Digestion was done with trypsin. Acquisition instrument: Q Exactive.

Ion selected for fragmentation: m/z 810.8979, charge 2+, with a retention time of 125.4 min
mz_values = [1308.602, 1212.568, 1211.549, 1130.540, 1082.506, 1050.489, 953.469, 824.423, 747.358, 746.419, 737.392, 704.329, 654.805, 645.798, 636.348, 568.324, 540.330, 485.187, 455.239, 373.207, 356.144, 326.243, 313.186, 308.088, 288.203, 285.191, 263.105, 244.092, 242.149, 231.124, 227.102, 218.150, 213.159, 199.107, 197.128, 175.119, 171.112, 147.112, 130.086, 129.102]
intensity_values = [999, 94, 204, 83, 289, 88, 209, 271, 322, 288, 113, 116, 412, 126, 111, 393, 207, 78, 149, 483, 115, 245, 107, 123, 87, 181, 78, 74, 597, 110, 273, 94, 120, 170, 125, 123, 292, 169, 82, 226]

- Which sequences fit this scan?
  {"LGAAPEEESTYVAGAR": "99%"}

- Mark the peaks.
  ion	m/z
y1+	175.119
y6+	636.348
y7+	737.392
y8+	824.423
y9+	953.469
y10+	1082.506
y11+	1211.549
y12+	1308.602
y12++	654.805
b2+	171.112
b3+	242.149
b4+	313.186
y12-H2O++	645.798
a4+	285.191
internal PE-CO	199.107
internal PE	227.102
internal PEE	356.144
internal PEEE	485.187

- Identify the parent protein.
  NSFL1 cofactor p47 (nsfl1c, Q5U3U1), residues 156 to 171.

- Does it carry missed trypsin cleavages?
  Missed cleavages: none.